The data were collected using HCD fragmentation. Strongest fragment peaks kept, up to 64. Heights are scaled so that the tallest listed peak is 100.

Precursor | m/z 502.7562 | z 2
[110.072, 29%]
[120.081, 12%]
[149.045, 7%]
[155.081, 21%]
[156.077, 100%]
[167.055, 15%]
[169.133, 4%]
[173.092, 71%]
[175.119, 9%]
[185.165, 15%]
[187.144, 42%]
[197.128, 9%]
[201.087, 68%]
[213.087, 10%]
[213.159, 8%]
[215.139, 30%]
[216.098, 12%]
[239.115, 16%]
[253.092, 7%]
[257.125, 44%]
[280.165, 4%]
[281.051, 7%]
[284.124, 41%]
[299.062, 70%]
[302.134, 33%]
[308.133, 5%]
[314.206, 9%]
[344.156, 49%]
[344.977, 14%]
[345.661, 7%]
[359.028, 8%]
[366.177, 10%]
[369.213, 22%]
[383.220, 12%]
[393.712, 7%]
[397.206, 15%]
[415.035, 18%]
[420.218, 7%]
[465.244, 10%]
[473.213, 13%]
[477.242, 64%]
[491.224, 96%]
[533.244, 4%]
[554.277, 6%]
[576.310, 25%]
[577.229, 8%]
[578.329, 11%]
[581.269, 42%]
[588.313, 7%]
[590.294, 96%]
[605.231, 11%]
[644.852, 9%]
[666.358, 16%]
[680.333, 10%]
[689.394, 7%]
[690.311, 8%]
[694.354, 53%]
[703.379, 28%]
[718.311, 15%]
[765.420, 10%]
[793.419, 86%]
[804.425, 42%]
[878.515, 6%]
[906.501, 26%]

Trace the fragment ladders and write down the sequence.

The precursor is at m/z 502.7562, its charge is 2+, and its neutral mass is 1003.498 Da.

y ladder (C-terminus first), start = water + proton (19.018):
y1 156.077: +137.059 = H
y2 257.125: +101.048 = T
y3 344.156: +87.031 = S
y4 491.224: +147.068 = F
y5 590.294: +99.070 = V
y6 703.379: +113.085 = L/I
y7 804.425: +101.046 = T
The whole peptide (MH+) lies 200.08 above the last y ion, matching possibly A + E

Reading the b ions from the N-terminus, with a proton (1.007) as the start:
b2 201.087: +200.080 = possibly A + E
b3 302.134: +101.047 = T

What the steps support is {200.080}TLVFSTH; they leave the rest open. Read L as L or I.

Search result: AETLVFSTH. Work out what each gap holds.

200.080: AE, 200.080 by calculation
The whole peptide comes to 1003.497 Da, against 1003.498 measured.

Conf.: secure
Fragment ions: 156.077 = y1, 491.224 = y4, 590.294 = y5, 173.092 = a2, 201.087 = b2, 344.156 = y3, 257.125 = y2, 804.425 = y7, 187.144 = internal TL-CO, 284.124 = b3-H2O, 302.134 = b3, 215.139 = internal TL, 110.072 = Imm-H, 703.379 = y6, 239.115 = y2-H2O, 185.165 = internal LV-CO, 397.206 = b4-H2O, 473.213 = y4-H2O, 120.081 = Imm-F, 197.128 = internal TL-H2O, 314.206 = internal TLV, 213.159 = internal LV, 393.712 = y7-H2O++